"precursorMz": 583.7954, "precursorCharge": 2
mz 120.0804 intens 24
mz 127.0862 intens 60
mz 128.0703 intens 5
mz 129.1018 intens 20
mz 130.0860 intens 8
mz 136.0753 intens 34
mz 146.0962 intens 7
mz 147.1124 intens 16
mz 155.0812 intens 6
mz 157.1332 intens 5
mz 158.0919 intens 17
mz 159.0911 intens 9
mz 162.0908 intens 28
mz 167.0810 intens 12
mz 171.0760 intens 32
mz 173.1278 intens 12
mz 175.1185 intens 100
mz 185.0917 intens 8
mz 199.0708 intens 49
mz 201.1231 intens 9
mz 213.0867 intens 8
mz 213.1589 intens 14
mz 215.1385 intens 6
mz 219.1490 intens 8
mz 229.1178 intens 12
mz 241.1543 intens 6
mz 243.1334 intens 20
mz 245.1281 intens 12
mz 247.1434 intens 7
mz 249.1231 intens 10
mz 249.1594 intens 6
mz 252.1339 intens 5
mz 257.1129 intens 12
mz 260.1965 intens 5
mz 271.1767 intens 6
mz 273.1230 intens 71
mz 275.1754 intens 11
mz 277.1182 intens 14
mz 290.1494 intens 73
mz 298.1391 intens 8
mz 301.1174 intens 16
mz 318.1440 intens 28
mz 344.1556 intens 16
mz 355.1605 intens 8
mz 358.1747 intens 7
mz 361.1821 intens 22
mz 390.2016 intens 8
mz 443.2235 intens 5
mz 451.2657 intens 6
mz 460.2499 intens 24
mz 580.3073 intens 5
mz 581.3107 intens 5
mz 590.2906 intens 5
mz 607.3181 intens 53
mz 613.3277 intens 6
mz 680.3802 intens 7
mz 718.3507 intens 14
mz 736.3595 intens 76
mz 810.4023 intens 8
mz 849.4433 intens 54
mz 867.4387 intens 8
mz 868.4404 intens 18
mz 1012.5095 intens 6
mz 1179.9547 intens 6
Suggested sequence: (+26.02)-QYIEFVADR, probability 90%
Mods: an acetaldehyde adduct on the N-terminus
Theoretical neutral mass: 1165.5768 Da
Mass error: -0.5 ppm
Share of listed intensity explained: 53%
Bond coverage: 7 of 8
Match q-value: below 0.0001
Stretches of unproven order: A7-D8
Peak assignments: y1 = 175.1185, y6 = 736.3595, a1 = 127.0862, y7 = 849.4433, y5 = 607.3181, imm. Y = 136.0753, b2 = 318.1440, imm. F = 120.0804, y4 = 460.2499, y3 = 361.1821, internal-IE = 243.1334, y1-NH3 = 158.0919, b2-NH3 = 301.1174, y3-NH3 = 344.1556, y6-H2O = 718.3507, internal-EF = 277.1182, internal-EF-CO = 249.1231, internal-FV-CO = 219.1490, internal-IEF = 390.2016, internal-FV = 247.1434, y8 = 1012.5095, b1 = 155.0812, internal-IE-CO = 215.1385, y5-NH3 = 590.2906, y4-NH3 = 443.2235

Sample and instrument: In terms of species, the sample is from Homo sapiens. The study characterises S656, a molecular glue degrader that drives CRL4-dependent degradation of cyclin K, found in a phenotypic screen of primary acute myeloid leukemia specimens. Whole-proteome mass spectrometry compared OCI-AML5 cells treated for 5 hours with 8 µM S656 or DMSO vehicle in biological triplicate. OCI-AML5 cells treated with DMSO or 8 µM S656 for 5 h, lysed in Triton X-100 buffer, trypsin digested; Q Exactive HF with FAIMS stepping six compensation voltages, m/z 540-661 window; PEAKS X Pro and DEP analysis. Peptides were generated by digestion with trypsin. Acquisition details: instrument Q Exactive HF, fragmentation HCD.